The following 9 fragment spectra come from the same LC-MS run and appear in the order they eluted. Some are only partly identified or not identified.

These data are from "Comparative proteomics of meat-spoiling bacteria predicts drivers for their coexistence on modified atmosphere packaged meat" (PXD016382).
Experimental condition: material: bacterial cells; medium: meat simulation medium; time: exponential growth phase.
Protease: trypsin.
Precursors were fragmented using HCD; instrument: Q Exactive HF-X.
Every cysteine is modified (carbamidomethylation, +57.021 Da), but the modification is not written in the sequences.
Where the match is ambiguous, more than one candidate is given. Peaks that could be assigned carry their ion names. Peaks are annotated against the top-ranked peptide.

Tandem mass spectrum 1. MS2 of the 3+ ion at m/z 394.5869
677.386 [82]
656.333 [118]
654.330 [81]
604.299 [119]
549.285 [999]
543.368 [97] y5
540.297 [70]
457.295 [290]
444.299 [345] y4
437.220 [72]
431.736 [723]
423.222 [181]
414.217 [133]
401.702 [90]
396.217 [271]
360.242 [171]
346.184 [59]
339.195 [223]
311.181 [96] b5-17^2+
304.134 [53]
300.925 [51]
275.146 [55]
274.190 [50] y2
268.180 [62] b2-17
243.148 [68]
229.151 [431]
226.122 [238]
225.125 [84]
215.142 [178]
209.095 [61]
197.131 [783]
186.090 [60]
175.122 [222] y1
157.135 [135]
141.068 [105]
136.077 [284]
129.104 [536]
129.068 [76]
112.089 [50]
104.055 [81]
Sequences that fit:
* KRPQQVGIVR selected as M+1 - moderate

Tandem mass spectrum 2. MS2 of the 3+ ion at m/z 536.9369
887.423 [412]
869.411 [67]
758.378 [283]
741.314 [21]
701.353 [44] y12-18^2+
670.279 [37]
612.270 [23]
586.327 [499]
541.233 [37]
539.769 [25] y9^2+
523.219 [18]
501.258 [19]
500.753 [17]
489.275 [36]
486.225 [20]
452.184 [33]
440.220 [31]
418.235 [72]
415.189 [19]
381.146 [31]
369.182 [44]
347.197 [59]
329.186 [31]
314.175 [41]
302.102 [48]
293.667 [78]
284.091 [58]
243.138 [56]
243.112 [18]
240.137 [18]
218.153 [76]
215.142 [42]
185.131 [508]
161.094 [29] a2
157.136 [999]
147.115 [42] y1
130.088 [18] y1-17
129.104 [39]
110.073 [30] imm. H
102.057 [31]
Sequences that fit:
* TSNQVYTDHSLTNK selected as M+1 - low

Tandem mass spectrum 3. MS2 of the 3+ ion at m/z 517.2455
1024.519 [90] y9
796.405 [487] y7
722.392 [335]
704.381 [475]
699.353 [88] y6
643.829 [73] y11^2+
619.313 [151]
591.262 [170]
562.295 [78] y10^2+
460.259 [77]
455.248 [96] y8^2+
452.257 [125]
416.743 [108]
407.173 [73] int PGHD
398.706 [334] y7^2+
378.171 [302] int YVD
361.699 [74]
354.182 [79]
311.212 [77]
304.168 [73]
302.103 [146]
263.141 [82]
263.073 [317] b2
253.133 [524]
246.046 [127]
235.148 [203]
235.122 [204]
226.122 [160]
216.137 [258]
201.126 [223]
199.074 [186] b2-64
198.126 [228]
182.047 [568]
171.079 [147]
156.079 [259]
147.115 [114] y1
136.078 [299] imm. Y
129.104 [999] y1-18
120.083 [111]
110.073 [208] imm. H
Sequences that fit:
* DM[Oxidation]YVDIPGHDKDK selected as M+1 - very high
Mods: oxidation on M2
Explained intensity: 43%

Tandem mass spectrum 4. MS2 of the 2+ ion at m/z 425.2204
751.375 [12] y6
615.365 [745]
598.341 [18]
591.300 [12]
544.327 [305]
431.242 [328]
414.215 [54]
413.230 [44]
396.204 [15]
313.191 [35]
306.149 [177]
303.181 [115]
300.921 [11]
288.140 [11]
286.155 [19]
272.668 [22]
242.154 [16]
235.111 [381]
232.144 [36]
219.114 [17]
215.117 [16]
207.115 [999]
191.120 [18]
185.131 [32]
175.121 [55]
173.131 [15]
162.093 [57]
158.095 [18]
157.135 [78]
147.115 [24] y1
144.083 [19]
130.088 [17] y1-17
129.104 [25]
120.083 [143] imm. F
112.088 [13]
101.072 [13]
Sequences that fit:
* PNDFLDK selected as M+1 - very low

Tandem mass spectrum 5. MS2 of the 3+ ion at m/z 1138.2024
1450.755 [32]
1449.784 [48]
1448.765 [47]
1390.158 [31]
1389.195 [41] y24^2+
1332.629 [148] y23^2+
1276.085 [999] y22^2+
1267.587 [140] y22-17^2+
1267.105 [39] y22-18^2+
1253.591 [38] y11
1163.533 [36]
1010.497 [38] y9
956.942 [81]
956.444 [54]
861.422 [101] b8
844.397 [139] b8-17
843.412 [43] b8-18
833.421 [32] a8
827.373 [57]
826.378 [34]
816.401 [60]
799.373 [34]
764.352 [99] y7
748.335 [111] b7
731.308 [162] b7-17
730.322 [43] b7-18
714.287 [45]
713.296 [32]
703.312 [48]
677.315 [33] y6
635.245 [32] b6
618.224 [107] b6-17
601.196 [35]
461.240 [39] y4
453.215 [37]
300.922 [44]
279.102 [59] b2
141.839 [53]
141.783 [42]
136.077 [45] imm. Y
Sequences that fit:
* YDANGNLIPEENNQTEVEKNEFVSSENEAK selected as M+1 - high
Mods: none
Explained intensity: 74%

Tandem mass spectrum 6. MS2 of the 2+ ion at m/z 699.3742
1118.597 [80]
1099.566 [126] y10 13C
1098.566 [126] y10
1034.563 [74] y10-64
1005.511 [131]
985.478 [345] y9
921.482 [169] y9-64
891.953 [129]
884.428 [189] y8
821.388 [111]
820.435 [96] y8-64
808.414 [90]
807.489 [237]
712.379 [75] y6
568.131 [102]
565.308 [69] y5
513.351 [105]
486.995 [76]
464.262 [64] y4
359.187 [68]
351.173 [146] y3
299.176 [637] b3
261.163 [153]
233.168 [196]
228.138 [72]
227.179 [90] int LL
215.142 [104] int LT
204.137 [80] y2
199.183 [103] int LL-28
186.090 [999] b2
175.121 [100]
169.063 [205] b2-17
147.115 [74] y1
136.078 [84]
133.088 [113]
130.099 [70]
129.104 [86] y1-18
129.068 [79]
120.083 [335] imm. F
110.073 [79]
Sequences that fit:
* GQLLTGDFTLM[Oxidation]GK selected as M+1 - very high
Mods: oxidation on M11
Explained intensity: 67%
Protein: Signal peptidase I (lepB, A0A2R8A0B8)

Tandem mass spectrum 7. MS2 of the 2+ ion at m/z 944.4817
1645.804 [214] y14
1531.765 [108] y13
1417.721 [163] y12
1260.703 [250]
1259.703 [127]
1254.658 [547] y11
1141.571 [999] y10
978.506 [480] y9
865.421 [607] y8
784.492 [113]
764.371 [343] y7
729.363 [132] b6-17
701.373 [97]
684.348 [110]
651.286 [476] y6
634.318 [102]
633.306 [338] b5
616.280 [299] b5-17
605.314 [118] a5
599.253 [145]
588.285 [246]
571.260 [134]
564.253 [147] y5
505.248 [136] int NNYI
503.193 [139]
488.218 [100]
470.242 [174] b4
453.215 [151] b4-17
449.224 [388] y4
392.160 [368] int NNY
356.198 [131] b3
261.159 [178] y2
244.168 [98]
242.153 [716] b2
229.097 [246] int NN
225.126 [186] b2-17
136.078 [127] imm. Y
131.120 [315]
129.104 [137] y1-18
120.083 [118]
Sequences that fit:
* LQNNYIYLTLSDGMNK selected as M+1 - very high
Mods: none
Explained intensity: 79%
Protein: Uncharacterized protein (CKN69_08970, A0A2R7ZWE7)

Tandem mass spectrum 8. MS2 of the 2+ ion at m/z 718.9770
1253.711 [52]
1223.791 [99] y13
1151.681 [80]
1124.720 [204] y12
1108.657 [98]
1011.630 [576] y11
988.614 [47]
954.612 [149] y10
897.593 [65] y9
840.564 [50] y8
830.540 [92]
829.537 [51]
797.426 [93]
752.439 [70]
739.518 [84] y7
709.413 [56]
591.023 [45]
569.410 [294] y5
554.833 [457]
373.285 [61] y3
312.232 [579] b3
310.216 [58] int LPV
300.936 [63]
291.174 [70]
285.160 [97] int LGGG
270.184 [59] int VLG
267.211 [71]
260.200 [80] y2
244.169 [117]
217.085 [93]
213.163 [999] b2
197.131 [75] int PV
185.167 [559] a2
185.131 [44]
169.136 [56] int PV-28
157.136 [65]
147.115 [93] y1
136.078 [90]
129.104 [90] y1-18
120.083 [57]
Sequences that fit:
* IVVLGGGTGLPVILK selected as M+1 - very high
Mods: none
Explained intensity: 71%

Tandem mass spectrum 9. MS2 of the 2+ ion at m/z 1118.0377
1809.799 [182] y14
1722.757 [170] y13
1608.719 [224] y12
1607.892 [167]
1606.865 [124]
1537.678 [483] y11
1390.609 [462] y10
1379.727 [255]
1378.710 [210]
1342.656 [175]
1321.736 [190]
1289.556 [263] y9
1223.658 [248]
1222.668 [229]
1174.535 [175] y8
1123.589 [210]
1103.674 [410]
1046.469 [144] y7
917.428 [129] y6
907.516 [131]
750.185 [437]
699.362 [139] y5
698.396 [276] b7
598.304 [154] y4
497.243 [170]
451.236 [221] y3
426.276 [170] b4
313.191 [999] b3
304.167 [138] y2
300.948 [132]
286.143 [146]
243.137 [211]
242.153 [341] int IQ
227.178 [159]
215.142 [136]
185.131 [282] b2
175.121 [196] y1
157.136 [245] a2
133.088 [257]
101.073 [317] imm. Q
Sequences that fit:
* AIQLSNAFTDQEW[Dioxidation]TFFER - high
Mods: dioxidation on W13
Error: +14.7 ppm
Explained intensity: 59%
Protein: 2,3-bisphosphoglycerate-independent phosphoglycerate mutase (gpmI, A0A2R7ZYQ7)